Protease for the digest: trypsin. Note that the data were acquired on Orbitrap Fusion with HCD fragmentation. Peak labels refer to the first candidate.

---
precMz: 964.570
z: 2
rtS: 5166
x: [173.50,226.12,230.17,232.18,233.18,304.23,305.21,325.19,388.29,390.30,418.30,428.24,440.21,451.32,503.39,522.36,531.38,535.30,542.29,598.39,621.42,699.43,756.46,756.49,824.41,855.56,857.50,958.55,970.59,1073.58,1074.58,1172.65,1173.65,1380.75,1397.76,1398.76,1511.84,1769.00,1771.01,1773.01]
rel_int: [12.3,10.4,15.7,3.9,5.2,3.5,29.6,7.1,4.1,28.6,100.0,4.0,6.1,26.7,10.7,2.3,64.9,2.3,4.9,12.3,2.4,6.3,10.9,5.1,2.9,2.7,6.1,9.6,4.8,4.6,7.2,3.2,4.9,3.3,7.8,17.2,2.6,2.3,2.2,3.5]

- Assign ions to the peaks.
  b1 at 418.30 | b2 at 531.38 | whole tag at 305.21 | a1 at 390.30 | y1 at 451.32 | y2 at 598.39 | y4 at 756.46 | a2 at 503.39 | internal PQ at 226.12 | y6 at 958.55 | y10 at 1397.76 | internal PQV at 325.19 | y3 at 699.43 | y5 at 857.50 | internal PQVD at 440.21 | b4 at 756.49 | b6 at 970.59 | y7 at 1073.58 | y8 at 1172.65 | b5 at 855.56

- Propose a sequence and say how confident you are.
  [+304.2071]-LLPQVDTTGTFK[+304.2071], 99%